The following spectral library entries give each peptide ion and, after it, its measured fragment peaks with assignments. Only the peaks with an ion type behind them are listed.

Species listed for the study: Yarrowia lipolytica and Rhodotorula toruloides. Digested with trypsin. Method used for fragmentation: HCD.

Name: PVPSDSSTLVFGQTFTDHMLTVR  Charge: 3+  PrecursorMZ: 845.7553
- 110.071 | 40 [imm H]
- 120.081 | 28 [imm F]
- 157.097 | 27 [int PS-28]
- 169.133 | 364 [a2]
- 175.119 | 56 [y1]
- 185.092 | 43 [int PS]
- 197.128 | 142 [b2]
- 282.106 | 26 [int PSD-18]
- 300.119 | 69 [int PSD]
- 375.236 | 54 [y3]
- 378.713 | 42 [y6^2+]
- 387.150 | 49 [int PSDS]
- 488.321 | 28 [y4]
- 575.225 | 24 [int PSDSST]
- 610.802 | 38 [y10^2+]
- 670.302 | 56 [b7]
- 674.837 | 32 [y11^2+]
- 703.348 | 99 [y12^2+]
- 756.417 | 80 [y6]
- 768.375 | 68 [y13-17^2+]
- 776.880 | 198 [y13^2+]
- 780.382 | 1000 [y21^3+]
- 813.401 | 77 [y22^3+]
- 826.415 | 165 [y14^2+]
- 871.451 | 37 [y7]
- 882.957 | 91 [y15^2+]
- 933.482 | 109 [y16^2+]
- 972.492 | 91 [y8]
- 976.997 | 81 [y17^2+]
- 1020.510 | 85 [y18^2+]
- 1078.023 | 117 [y19^2+]
- 1112.537 | 33 [y20-18^2+]
- 1119.558 | 96 [y9]
- 1121.542 | 173 [y20^2+]
- 1161.063 | 94 [y21-18^2+]
- 1170.067 | 883 [y21^2+]
- 1220.601 | 107 [y10]
- 1348.668 | 28 [y11]
- 1405.683 | 180 [y12]
- 1552.753 | 189 [y13]
- 1651.824 | 67 [y14]
Conf.: very strong, 99%

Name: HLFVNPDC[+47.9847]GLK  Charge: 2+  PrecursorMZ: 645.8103
- 110.070 | 182 [imm H]
- 129.101 | 55 [y1-18]
- 130.085 | 84 [y1-17]
- 147.112 | 241 [y1]
- 213.087 | 18 [int PD]
- 223.154 | 200 [a2]
- 251.149 | 449 [b2]
- 260.196 | 83 [y2]
- 317.217 | 437 [y3]
- 361.187 | 13 [int FVN]
- 380.207 | 148 [b3-18]
- 398.218 | 221 [b3]
- 421.102 | 79 [int PDC[+47.9847]G]
- 468.211 | 158 [y4]
- 469.291 | 64 [a4]
- 497.286 | 348 [b4]
- 534.186 | 18 [int PDC[+47.9847]GL]
- 583.238 | 68 [y5]
- 583.335 | 50 [a5]
- 593.323 | 29 [b5-18]
- 594.302 | 35 [b5-17]
- 611.329 | 581 [b5]
- 636.802 | 23 [p-18^2+]
- 637.295 | 28 [p-17^2+]
- 662.281 | 57 [y6-18]
- 680.291 | 1000 [y6]
- 708.385 | 17 [b6]
- 776.324 | 32 [y7-18]
- 777.310 | 28 [y7-17]
- 794.334 | 349 [y7]
- 823.408 | 113 [b7]
- 893.402 | 27 [y8]
- 974.400 | 16 [b8]
- 1031.426 | 60 [b9]
- 1040.468 | 100 [y9]
- 1144.498 | 29 [b10]
- 1153.555 | 30 [y10]
Conf.: strong, 90%

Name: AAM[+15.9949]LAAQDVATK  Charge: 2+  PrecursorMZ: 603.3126
- 129.102 | 216 [y1-18]
- 147.112 | 270 [y1]
- 290.116 | 452 [b3]
- 319.197 | 133 [y3]
- 375.204 | 233 [a4]
- 403.200 | 180 [b4]
- 532.279 | 177 [y10^2+]
- 661.350 | 219 [y6]
- 732.388 | 800 [y7]
- 803.428 | 1000 [y8]
- 916.512 | 766 [y9]
- 1041.507 | 163 [b11-18]
Conf.: very strong, 99%